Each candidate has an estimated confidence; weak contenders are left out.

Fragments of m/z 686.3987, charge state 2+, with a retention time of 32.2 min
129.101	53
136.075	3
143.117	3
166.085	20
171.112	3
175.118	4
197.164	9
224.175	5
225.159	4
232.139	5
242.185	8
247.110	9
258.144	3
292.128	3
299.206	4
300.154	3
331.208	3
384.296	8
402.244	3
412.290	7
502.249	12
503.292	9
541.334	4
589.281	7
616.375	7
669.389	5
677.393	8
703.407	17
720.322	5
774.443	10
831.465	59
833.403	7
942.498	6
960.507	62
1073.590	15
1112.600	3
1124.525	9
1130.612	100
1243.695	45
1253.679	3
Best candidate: KLGLEGASITAVGR
Certainty: 0.99
PTMs: none; Chemical formula: C59H106N18O19; Monoisotopic mass: 1370.7882 Da; Precursor mass error: -3.9 ppm; Share of listed intensity explained: 74%; Protein match: SusC-like TonB-dependent receptor (Fjoh_4500, A5FBC3); Position in protein: 1000-1013; Measured neutral mass: 1370.783 Da
Fragment assignments: 175.118 [y1], 232.139 [y2], 331.208 [y3], 402.244 [y4], 503.292 [y5], 616.375 [y6], 703.407 [y7], 774.443 [y8], 831.465 [y9], 960.507 [y10], 1073.590 [y11], 1130.612 [y12], 1243.695 [y13], 242.185 [b2], 299.206 [b3], 412.290 [b4], 541.334 [b5], 669.389 [b7], 942.498 [y10-H2O], 1112.600 [y12-H2O], 224.175 [b2-H2O], 225.159 [b2-NH3], 384.296 [a4], 677.393 [precursor-H2O(2+)], 143.117 [LG-CO internal], 171.112 [LG internal], 300.154 [GLE internal]
Probable second peptide in the scan: VM[Oxidation]YQLMSPEEK [z=2] - 247.110 [b2], 502.249 [y4], 589.281 [y5], 720.322 [y6], 833.403 [y7], 1124.525 [y9]

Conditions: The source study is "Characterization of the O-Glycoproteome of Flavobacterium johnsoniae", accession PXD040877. Material from Flavobacterium johnsoniae UW101 was analysed. Conditions of this sample: strain: UW101; extract: SDS-PAGE gel bands, trypsin digest. The proteins underwent trypsin digestion. MS instrument: Orbitrap Fusion Lumos.